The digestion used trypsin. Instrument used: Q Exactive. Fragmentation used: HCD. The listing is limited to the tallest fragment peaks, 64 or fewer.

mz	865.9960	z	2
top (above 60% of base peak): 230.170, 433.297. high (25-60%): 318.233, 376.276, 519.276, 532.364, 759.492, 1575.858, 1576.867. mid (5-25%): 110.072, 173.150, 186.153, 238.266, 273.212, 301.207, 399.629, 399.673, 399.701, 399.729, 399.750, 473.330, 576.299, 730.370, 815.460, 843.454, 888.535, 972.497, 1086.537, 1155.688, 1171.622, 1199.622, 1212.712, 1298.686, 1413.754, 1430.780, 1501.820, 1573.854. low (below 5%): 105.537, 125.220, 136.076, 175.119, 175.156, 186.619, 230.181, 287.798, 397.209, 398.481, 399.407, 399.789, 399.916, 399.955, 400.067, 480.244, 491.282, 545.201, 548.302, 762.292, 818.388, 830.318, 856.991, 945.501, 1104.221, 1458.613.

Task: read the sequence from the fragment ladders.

The precursor ion at m/z 865.9960 carries charge 2+, so its neutral mass is 1729.977 Da.

In the y series, reading runs from the C-terminus and begins at water plus a proton (19.018):
y1 376.276: +357.258 = K(+229.16)
y2 433.297: +57.021 = G
y3 532.364: +99.067 = V
y? 759.492: +227.128 = a gap that could be A + R, or L/I + N, or Q + V
y? 888.535: +129.043 = E
y? 1155.688: +267.153 = an unresolved gap
y? 1212.712: +57.024 = G
y? 1430.780: +218.068 = a gap that could be A + M(+15.99), or M + S
From the last y ion up to MH+: 300.20 = A with the terminal +229.16

Start at 1.007 (a proton) and follow the b series from the N-terminus:
b1 301.207: +300.200 = A with the terminal +229.16
b? 519.276: +218.069 = a gap that could be A + M(+15.99), or M + S
b? 576.299: +57.023 = G
b? 730.370: +154.071 = a gap that could be G + P
b? 843.454: +113.084 = L/I
b? 972.497: +129.043 = E
b? 1086.537: +114.040 = tentatively N, or G + G
b? 1199.622: +113.085 = L/I
b? 1298.686: +99.064 = V
Beyond the last b ion, up to the whole peptide (MH+, less water): 414.29 = a gap that could be G + K(+229.16)

What the steps support is (+229.16)-A[218.069 Da]G[154.071 Da]LE[114.040 Da]LVGK(+229.16); they leave the rest open. L is written for L/I.

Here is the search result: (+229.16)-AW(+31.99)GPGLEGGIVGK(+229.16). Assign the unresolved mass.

W(+31.99) accounts for the 218.069 gap (calc. 218.069).
PG accounts for the 154.071 gap (calc. 154.074).
GG accounts for the 114.040 gap (calc. 114.043).
The whole peptide comes to 1729.977 Da, against 1729.977 measured.

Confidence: probable, 90%
Labelled peaks:
230.170 intact tag
433.297 y2+
759.492 y6+
376.276 y1+
519.276 b2+
532.364 y3+
730.370 b5+
1199.622 b10+
1212.712 y11+
273.212 a1+
888.535 y7+
301.207 b1+
576.299 b3+
1086.537 b9+
1413.754 y12-NH3+
815.460 a6+
972.497 b7+
843.454 b6+
1298.686 b11+
1171.622 a10+
1155.688 y10+
1430.780 y12+
856.991 p-H2O++
491.282 a2+
397.209 PGLE internal
548.302 a3+